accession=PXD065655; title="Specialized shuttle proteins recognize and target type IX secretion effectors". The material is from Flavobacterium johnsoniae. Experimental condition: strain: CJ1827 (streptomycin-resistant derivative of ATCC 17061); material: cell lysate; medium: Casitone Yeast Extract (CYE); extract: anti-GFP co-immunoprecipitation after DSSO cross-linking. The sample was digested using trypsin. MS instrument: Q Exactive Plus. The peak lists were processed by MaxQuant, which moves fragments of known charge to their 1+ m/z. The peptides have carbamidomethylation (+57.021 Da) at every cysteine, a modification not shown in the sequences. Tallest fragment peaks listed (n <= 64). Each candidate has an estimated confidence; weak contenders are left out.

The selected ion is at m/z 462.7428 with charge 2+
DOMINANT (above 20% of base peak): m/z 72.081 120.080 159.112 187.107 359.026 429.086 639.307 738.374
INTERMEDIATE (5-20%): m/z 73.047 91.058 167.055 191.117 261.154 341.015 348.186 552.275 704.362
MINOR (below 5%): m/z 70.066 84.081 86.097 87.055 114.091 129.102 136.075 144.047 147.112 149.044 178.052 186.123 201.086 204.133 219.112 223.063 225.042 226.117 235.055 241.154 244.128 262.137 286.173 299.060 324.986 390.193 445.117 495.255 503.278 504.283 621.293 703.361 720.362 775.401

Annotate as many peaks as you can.
- 147.11: y1
- 204.13: y2
- 261.15: y3
- 348.19: y4
- 495.26: y5
- 552.28: y6
- 639.31: y7
- 738.37: y8
- 187.11: b2
- 286.17: b3
- 129.10: y1-18
- 186.12: y2-18
- 244.13: y3-17
- 621.29: y7-18
- 720.36: y8-18
- 159.11: a2
- 72.08: Imm-V
- 84.08: Imm-K-17
- 120.08: Imm-F

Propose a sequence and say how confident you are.
SVVSGFSGGK (confidence 0.99)

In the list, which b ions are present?
b2 and b3.

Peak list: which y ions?
y1, y2, y3, y4, y5, y6, y7 and y8.